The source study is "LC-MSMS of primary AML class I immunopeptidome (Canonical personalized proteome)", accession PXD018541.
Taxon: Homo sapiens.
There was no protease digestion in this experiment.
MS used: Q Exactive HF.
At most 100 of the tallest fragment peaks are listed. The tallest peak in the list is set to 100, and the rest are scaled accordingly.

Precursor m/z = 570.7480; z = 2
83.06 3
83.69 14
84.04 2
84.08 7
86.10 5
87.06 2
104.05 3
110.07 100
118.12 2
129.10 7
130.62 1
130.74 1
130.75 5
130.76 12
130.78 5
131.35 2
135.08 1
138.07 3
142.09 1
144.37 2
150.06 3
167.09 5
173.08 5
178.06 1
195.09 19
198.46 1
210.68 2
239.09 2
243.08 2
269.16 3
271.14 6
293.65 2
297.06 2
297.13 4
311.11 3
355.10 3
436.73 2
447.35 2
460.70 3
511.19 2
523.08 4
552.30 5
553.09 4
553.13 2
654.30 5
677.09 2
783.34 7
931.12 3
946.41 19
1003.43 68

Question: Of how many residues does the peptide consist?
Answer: The peptide is 9 residues long.

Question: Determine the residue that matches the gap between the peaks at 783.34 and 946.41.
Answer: The gap is 163.07, which matches tyrosine (Y), residue mass 163.06.

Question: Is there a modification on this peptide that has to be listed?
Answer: No reportable modification.

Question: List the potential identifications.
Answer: HGYERYNAM
Estimated probability: 99%

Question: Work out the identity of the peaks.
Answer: immonium E-H2O = 84.04, immonium N = 87.06, immonium M = 104.05, immonium H = 110.07, y1 = 150.06, a2 = 167.09, b2 = 195.09, b7^2+ = 460.70, y5 = 654.30, y6 = 783.34, y7 = 946.41, y8 = 1003.43

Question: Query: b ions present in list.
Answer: b2 and b7.